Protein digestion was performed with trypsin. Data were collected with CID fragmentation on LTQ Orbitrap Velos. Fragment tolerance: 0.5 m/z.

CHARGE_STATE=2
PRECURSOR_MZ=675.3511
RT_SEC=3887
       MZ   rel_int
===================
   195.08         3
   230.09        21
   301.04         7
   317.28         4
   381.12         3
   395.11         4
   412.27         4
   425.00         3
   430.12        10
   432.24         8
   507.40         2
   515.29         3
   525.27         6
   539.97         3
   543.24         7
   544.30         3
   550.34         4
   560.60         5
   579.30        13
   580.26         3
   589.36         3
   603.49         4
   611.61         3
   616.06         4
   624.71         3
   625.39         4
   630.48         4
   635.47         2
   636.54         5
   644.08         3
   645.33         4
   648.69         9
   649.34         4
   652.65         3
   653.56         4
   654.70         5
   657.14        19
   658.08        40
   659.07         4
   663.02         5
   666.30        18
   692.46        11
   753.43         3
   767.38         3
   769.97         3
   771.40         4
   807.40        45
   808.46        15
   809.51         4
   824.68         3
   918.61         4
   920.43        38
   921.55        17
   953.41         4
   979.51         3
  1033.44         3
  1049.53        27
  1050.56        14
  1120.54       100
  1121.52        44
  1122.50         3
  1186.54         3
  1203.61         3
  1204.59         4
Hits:
1. TQAEIDLFDGIK: 99%
Modified residues: none; Chemical formula: C60H96N14O21; Share of listed intensity explained: 76%; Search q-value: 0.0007; Stretches of unproven order: T1-Q2, G10-I11
Assigned peaks: 1120.54: y10; 807.40: y7; 1121.52: y10 13C; 658.08: b6; 920.43: y8; 1049.53: y9; 230.09: b2; 666.30: prec-H2O²⁺; 921.55: y8 13C; 808.46: y7 13C; 1050.56: y9 13C; 579.30: y5; 692.46: y6; 430.12: b4; 432.24: y4; 543.24: b5; 301.04: b3; 771.40: b7; 317.28: y3; 412.27: b4-H2O; 659.07: b6 13C; 1033.44: b9; 753.43: b7-H2O; 1203.61: b11; 580.26: y5 13C; 544.30: b5 13C; 1186.54: b11-NH3; 515.29: a5